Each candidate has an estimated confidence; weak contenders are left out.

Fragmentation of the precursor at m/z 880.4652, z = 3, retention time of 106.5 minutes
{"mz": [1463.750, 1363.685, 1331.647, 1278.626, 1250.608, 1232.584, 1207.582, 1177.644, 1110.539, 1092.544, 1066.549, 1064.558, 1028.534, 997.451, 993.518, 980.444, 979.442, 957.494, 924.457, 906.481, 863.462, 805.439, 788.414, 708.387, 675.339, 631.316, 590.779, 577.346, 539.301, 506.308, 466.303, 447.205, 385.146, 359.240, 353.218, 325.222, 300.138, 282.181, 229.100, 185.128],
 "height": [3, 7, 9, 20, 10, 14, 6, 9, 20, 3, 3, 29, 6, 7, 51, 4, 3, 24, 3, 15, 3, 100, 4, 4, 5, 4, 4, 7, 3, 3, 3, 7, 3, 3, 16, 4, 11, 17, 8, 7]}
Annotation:
359.240	y3 +IAR
506.308	y4 +F
577.346	y5 +A
708.387	y6 +M
805.439	y7 +P
906.481	y8 +T
993.518	y9 +S
1064.558	y10 +A
1177.644	y11 +L
997.451	b8
1110.539	b9 +L
1207.582	b10 +P
1278.626	b11 +A
788.414	b14++ +LAL
385.146	b3-H2O
979.442	b8-H2O
957.494	b18-H2O++
185.128	internal AL
229.100	internal PM
282.181	internal LPA
300.138	internal PMA
353.218	internal PALA
447.205	internal PMAF
466.303	internal PALAL
980.444	b8-H2O 13C
Candidate peptides:
1. WESWAHTVLPALALASTPMAFIAR (confident)
Mods: none | Chemical formula: C124H187N31O31S | Calculated mass: 2638.3730 Da | Explained intensity: 82% | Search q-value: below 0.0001 | Source protein: Binding--dependent transport system inner membrane component family protein (BG04_2997, A0A0B6ARR5) | Taxon: Priestia megaterium | Neutral mass: 2638.374 Da

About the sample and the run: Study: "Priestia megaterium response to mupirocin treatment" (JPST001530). Taxon: Priestia megaterium NBRC 15308 = ATCC 14581. Sample details: strain: NBRC 15308 (ATCC 14581). For digestion, trypsin was used. Measurements were performed with Q Exactive as the instrument.